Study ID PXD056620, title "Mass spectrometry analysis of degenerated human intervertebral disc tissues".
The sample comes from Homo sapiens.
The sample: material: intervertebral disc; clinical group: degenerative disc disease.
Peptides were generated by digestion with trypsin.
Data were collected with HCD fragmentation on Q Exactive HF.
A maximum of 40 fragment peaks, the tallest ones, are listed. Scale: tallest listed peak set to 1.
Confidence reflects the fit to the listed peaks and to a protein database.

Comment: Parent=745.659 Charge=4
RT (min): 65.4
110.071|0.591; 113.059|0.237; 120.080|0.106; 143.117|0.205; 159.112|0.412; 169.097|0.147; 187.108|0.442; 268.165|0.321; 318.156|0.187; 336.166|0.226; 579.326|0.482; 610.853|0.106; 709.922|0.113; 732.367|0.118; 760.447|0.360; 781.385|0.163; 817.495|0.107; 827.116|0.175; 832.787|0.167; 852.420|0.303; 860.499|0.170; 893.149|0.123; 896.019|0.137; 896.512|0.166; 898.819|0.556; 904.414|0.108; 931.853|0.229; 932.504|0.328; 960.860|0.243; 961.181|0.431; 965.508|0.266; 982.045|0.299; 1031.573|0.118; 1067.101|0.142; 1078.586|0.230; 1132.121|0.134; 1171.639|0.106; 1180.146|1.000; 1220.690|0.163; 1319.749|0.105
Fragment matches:
  579.326 y5
  781.385 y7 +SD
  852.420 y8 +A
  965.508 y9 +L
  1078.586 y10 +L
  1220.690 y11 +K[Methyl]
  610.853 y11 2+
  709.922 y13 2+ +VV
  760.447 y14 2+ +T
  860.499 y16 2+ +SL
  896.019 y17 2+ +A
  982.045 y19 2+ +GD
  1031.573 y20 2+ +V
  1067.101 y21 2+ +A
  1180.146 y23 2+ +PE
  832.787 y24 3+ +H
  898.819 y26 3+ +PT
  931.853 y27 3+ +V
  960.860 y28 3+ +S
  187.108 b2 +VS
  1171.639 y23-NH3 2+
  169.097 b2-H2O
  268.165 b3-H2O
  159.112 a2
  318.156 int PTH-H2O
  336.166 int PTH
  110.071 imm(H)
Best hit: VSVPTHPEAVGDASLTVVK[Methyl]LLASDAGLYR [highly likely]
Monoisotopic mass: 2978.6077 Da
Matched intensity: 77%
Bonds covered: 18 of 28
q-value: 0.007
Protein match: Versican core protein (VCAN, P13611)
Taxon: Homo sapiens
Observed mass: 2978.607 Da
Residues the ladder does not order: P4-T5, P7-E8, G11-D12, S14-L15, S23-D24, A25-R29